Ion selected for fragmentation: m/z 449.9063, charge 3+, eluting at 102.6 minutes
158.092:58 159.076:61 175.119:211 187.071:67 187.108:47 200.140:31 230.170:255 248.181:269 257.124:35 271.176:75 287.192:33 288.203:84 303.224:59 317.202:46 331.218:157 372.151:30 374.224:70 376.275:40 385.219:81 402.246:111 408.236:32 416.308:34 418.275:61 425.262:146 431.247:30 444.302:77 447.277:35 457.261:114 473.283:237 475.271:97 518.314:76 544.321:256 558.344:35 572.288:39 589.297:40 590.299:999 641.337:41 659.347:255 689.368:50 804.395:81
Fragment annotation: 158.092 is y1-NH3, 159.076 is internal GT, 175.119 is y1, 187.071 is internal DA, 230.170 is tag ion, 257.124 is internal AAN, 271.176 is y2-NH3, 288.203 is y2, 317.202 is b1, 372.151 is internal DAAN, 374.224 is b2, 385.219 is y3-NH3, 402.246 is y3, 447.277 is a3, 457.261 is b3-H2O, 473.283 is y4, 475.271 is b3, 544.321 is y5, 572.288 is b4-H2O, 590.299 is b4, 641.337 is y6-H2O, 659.347 is y6, 689.368 is b5, 804.395 is b6
Rank 1: [+229.1629]-SGTDVDAANLR
ID confidence: 99%
Formula: C52[13C]4H95N16[15N]O21
Precursor error: -1.6 ppm
Bond coverage: 10 of 10
Species: Homo sapiens
Precursor neutral mass: 1346.697 Da
Stretches of unproven order: none

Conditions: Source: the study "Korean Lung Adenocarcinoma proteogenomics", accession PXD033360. The specimen is from Homo sapiens. The sample: material: lung tissue; clinical group: never-smoker lung adenocarcinoma without EGFR or ALK alteration; extract: tryptic peptides, high-pH reversed-phase fraction, global proteome; fraction: 13. The protein sample was treated with trypsin for digestion. Instrument: Q Exactive (fragmentation by HCD).